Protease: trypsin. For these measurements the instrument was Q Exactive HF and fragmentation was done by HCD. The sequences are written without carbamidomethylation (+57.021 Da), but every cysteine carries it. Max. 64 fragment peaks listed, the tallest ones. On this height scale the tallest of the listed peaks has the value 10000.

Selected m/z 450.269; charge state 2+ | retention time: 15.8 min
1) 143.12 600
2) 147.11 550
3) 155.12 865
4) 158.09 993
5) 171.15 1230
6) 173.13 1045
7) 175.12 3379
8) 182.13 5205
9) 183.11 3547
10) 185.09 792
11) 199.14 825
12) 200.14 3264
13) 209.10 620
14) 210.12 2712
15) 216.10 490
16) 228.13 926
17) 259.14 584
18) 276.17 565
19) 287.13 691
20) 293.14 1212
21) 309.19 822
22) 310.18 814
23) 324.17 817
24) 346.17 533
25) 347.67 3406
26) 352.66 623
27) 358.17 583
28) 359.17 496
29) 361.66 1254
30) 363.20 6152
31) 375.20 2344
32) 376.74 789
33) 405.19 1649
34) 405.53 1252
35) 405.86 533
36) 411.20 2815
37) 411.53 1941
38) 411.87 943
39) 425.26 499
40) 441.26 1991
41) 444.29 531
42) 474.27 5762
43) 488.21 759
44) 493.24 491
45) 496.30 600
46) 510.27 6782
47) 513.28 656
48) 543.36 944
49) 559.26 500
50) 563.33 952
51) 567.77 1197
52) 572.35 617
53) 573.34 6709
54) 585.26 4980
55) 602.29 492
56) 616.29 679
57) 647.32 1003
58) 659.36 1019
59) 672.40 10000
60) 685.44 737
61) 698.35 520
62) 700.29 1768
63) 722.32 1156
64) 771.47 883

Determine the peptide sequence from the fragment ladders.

From precursor m/z 450.269 and charge 2+, the neutral mass comes to 898.523 Da.

y-ion series, C-terminus onward, starting at 19.018 (water plus a proton):
y ion 375.20: +356.18 = a gap of unknown composition
y ion 474.27: +99.07 = V
y ion 573.34: +99.07 = V
y ion 672.40: +99.06 = V
y ion 771.47: +99.07 = V
Final y -> MH+: 128.06 = Q

Together the steps give QVVVV<356.18>, with each open stretch written as its mass.

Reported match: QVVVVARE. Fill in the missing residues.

356.18 = ARE (calculated 356.181)
The whole peptide comes to 898.524 Da, against 898.523 measured.

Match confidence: 99%
What each peak is: a2 (200.14), b2-H2O (210.12), b2 (228.13), y2-NH3 (287.13), b3-H2O (309.19), b3-NH3 (310.18), y3-NH3 (358.17), y3 (375.20), b7 2+ (376.74), prec-H2O 2+ (441.26), y4 (474.27), y5 (573.34), y6 (672.40), y7 (771.47)